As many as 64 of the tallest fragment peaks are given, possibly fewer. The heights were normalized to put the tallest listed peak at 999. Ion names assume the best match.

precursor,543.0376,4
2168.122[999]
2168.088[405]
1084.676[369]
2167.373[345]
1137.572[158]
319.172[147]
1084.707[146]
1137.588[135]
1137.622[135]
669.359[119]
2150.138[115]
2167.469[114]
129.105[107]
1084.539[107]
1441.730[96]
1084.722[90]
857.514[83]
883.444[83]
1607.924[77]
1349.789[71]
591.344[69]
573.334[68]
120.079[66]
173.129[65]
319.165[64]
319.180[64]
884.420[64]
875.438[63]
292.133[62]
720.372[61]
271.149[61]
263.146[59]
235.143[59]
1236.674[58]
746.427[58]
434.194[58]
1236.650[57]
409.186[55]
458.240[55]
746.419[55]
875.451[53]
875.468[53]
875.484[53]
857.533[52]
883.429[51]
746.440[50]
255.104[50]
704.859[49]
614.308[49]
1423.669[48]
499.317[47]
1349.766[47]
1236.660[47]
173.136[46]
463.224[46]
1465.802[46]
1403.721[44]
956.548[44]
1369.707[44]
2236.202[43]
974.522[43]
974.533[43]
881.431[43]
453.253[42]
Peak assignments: y3 at 319.172 | y10 at 1137.588 | y12^2 at 669.359 | immonium F at 120.079 | y4 at 434.194 | b8-H2O^2 at 458.240 | y7 at 746.419 | y8 at 875.451 | b2-NH3 at 255.104 | y11 at 1236.660 | y9 at 974.522
Call: DRVKDFATVYVEAIKDSGR (90%)
Modifications: none; Chemical formula: C95H153N27O31; Error: -0.6 ppm; Share of listed intensity explained: 13%; Bond coverage: 8 of 18; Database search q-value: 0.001; Protein match: Apolipoprotein A-I (APOA1, P15497); Residues: 32-50; Protein's organism: Bos taurus

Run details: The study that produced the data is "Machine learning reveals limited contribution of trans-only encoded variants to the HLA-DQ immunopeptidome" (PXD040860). Sample source (organism): Homo sapiens. Sample conditions: run type: fraction series; strain: IHW09052; material: HLA-homozygous B lymphoblastoid cells; medium: RPMI with 15% fetal bovine serum and sodium pyruvate; extract: HLA-DQ-bound peptides (SPVL3 antibody affinity eluate); fraction: RP-HPLC fraction 23. No digest: the peptides were measured without adding a protease. The spectra were recorded on TripleTOF 5600.